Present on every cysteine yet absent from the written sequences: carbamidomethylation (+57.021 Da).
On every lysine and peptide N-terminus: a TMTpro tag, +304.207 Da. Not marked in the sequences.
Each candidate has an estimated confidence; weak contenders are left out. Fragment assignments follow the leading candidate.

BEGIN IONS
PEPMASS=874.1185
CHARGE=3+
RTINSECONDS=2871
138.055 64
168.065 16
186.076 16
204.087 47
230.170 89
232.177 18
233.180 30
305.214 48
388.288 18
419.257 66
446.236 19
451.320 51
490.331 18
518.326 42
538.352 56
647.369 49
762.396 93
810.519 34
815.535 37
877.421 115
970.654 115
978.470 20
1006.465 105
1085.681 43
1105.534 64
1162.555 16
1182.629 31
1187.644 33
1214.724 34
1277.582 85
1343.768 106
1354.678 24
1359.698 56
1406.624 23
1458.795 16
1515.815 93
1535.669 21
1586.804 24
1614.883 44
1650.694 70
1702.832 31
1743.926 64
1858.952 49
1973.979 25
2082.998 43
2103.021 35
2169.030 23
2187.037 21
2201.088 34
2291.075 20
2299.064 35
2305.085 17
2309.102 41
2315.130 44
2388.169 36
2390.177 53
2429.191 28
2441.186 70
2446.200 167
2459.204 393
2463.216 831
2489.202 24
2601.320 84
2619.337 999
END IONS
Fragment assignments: 451.320 (y1); 538.352 (y2); 970.654 (y3); 1085.681 (y4); 1214.724 (y5); 1343.768 (y6); 1458.795 (y7); 1515.815 (y8); 1614.883 (y9); 1743.926 (y10); 1858.952 (y11); 1973.979 (y12); 2103.021 (y13); 419.257 (b1); 518.326 (b2); 647.369 (b3); 762.396 (b4); 877.421 (b5); 1006.465 (b6); 1105.534 (b7); 1162.555 (b8); 1277.582 (b9); 1406.624 (b10); 1535.669 (b11); 1650.694 (b12); 2082.998 (b13); 490.331 (a2); 978.470 (a6); 305.214 (whole tag)
Matches:
1) NVEDDEVGDEEDKSK, 99%
Calculated monoisotopic mass: 2619.3333 Da; Error: +0.1 ppm; Explained intensity: 31%; Backbone bonds with an ion: 14 of 14; Observed mass: 2619.334 Da; Order not fixed by the main ion series: none

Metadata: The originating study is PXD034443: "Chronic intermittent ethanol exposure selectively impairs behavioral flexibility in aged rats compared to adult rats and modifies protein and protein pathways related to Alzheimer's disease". The sample derives from Rattus norvegicus. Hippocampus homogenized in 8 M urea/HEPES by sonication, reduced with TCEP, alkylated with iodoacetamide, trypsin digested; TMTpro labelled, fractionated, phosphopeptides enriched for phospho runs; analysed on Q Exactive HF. The sample: material: hippocampus; time: young adult (8 weeks old at start); tmt mix: ethanol gavage and water gavage rats; fraction: 9. Protease for the digest: trypsin. Data acquired on Q Exactive HF.